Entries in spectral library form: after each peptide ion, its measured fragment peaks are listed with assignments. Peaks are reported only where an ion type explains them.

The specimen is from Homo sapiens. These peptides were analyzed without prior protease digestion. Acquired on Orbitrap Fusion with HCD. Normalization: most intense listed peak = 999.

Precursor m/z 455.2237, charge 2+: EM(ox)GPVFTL
84.044 81 imm. E-H2O
86.096 999 imm. L/I
102.055 60 a1
120.081 943 imm. F
127.087 123 int. GP-CO
132.102 934 y1
155.082 243 int. GP
169.134 409 int. PV-CO
197.129 85 int. PV
205.064 46 int. M(ox)G
213.087 88 b2-CH4SO
215.139 137 y2-H2O
221.129 85 int. FT-CO
231.113 36 int. FT-H2O
233.150 794 y2
249.124 140 int. FT
254.150 83 int. GPV
259.075 263 b2-H2O
277.085 79 b2
302.117 28 int. M(ox)GP
316.096 230 b3-H2O
334.107 47 b3
344.198 20 int. PVF
362.208 180 y3-H2O
380.218 83 y3
401.186 38 int. M(ox)GPV
413.150 70 b4-H2O
446.218 254 prec-H2O++
466.229 39 b5-CH4SO
502.233 48 a5
512.218 190 b5-H2O
530.228 255 b5
558.329 35 y5-H2O
613.298 159 b6-CH4SO
615.350 195 y6-H2O
649.302 66 a6
659.286 95 b6-H2O
677.296 565 b6
714.345 79 b7-CH4SO
750.349 30 a7
760.333 205 b7-H2O
778.343 260 b7
How sure: 99%

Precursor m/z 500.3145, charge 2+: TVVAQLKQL
84.044 104 imm. Q-NH3
84.081 131 imm. K-NH3
86.096 364 imm. L/I
101.071 246 imm. Q
132.102 129 y1
143.118 79 int. VA-CO
171.113 62 int. VA
173.128 999 a2
183.113 29 b2-H2O
200.103 106 int. AQ
201.123 491 b2
242.150 118 y2-H2O
242.186 84 int. LK
243.134 72 y2-NH3
260.161 127 y2
299.172 161 int. VAQ
300.192 108 b3
313.187 43 int. AQL
353.219 27 b4-H2O
370.245 50 y3-H2O
371.229 54 b4
388.256 120 y3
400.255 61 y7++
412.256 46 int. VAQL
434.767 105 b8++
441.281 18 y8-NH3++
481.278 23 b5-H2O
484.312 16 y4-NH3
491.309 40 prec-H2O++
491.802 74 prec-NH3++
594.361 30 b6-H2O
612.373 95 b6
629.399 63 y5
683.411 30 y6-NH3
700.435 166 y6
740.467 79 b7
782.478 82 y7-NH3
799.505 430 y7
868.525 105 b8
How sure: 99%

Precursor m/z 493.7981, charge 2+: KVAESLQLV
84.044 189 imm. E-H2O
84.080 220 imm. K-NH3
86.096 999 imm. L/I
101.071 161 imm. Q
101.107 18 a1
102.055 28 imm. E
118.086 302 y1
143.118 31 int. VA-CO
171.113 42 int. VA
173.128 59 int. SL-CO
200.176 27 a2
201.087 71 int. AE
201.123 37 int. SL
214.155 16 int. LQ-CO
228.170 16 b2
231.170 339 y2
242.150 46 int. LQ
270.108 29 int. AES-H2O
281.198 14 b3-H2O
288.119 30 int. AES
299.208 29 b3
305.682 20 b6-H2O++
329.182 31 int. SLQ
341.218 18 y3-H2O
359.228 26 y3
378.716 159 b7++
400.255 14 a4
401.202 16 int. AESL
410.239 24 b4-H2O
426.253 13 b8-H2O++
426.747 17 b8-NH3++
428.250 82 b4
435.258 262 b8++
442.266 18 int. SLQL
458.225 15 int. ESLQ
484.793 40 prec-H2O++
485.291 41 prec-H2O++ M+1
487.288 16 a5
497.272 48 b5-H2O
515.282 109 b5
559.345 23 y5
600.371 40 a6
610.356 40 b6-H2O
628.366 197 b6
688.385 19 y6
728.432 19 a7
738.415 41 b7-H2O
739.401 46 b7-NH3
741.415 23 y7-H2O
756.424 826 b7
841.513 23 a8
852.484 31 b8-NH3
869.508 372 b8
How sure: 99%

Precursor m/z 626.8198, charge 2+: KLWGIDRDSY
101.107 73 a1
136.075 50 imm. Y
143.117 46 int. GI-CO
159.091 141 imm. W
171.112 29 int. GI
182.081 42 y1
214.191 33 a2
224.175 104 b2-H2O
225.159 49 b2-NH3
229.118 23 int. ID
242.186 105 b2
244.108 64 int. WG
272.175 35 int. LW-CO
300.170 35 int. LW
357.192 48 int. LWG
410.254 23 b3-H2O
428.265 56 b3
442.242 20 int. GIDR
485.285 25 b4
492.766 33 b8++
523.214 38 y4-NH3
540.241 211 y4
598.369 24 b5
617.812 42 prec-H2O++
618.312 83 prec-NH3++
655.268 100 y5
768.352 68 y6
825.374 461 y7
994.430 47 y8-NH3
1011.453 999 y8
1124.537 377 y9
1125.540 400 y9 M+1
How sure: 98%

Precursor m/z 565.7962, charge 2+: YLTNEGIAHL
84.044 18 imm. E-H2O
86.096 249 imm. L/I
110.071 289 imm. H
136.076 999 imm. Y
181.108 32 int. AH-CO
187.144 17 int. LT-CO
198.087 13 int. TN-H2O
209.103 121 int. AH
215.139 20 int. LT
216.098 59 int. TN
226.082 15 int. NE-H2O
244.093 39 int. NE
249.160 647 a2
251.150 55 y2-H2O
269.161 298 y2
277.155 298 b2
301.114 35 int. NEG
322.188 23 y3-H2O
327.130 10 int. TNE-H2O
340.198 172 y3
345.140 19 int. TNE
378.202 49 b3
402.162 23 int. TNEG
418.717 10 y8-H2O++
427.722 46 y8++
453.282 38 y4
475.260 15 y9-H2O++
484.264 15 y9++
491.244 12 b9-H2O++
500.249 23 b9++
510.304 188 y5
556.791 331 prec-H2O++
604.263 15 b5-NH3
621.287 34 b5
621.336 27 y6-H2O
639.346 84 y6
736.362 22 y7-NH3
753.388 163 y7
774.369 11 b7-NH3
791.394 14 b7
836.426 45 y8-H2O
837.415 29 y8-NH3
844.418 12 b8-H2O
854.436 765 y8
949.510 12 y9-H2O
967.519 68 y9
How sure: 99%

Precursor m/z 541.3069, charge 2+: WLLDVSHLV
86.097 999 imm. L/I
110.072 210 imm. H
118.087 94 y1
159.093 670 imm. W
272.178 544 a2
300.173 249 b2
338.185 70 int. SHL
368.233 117 y3
455.265 112 y4
482.768 48 b8++
532.796 205 prec-NH3++
554.334 66 y5
669.362 172 y6
782.447 579 y7
895.531 150 y8
How sure: 99%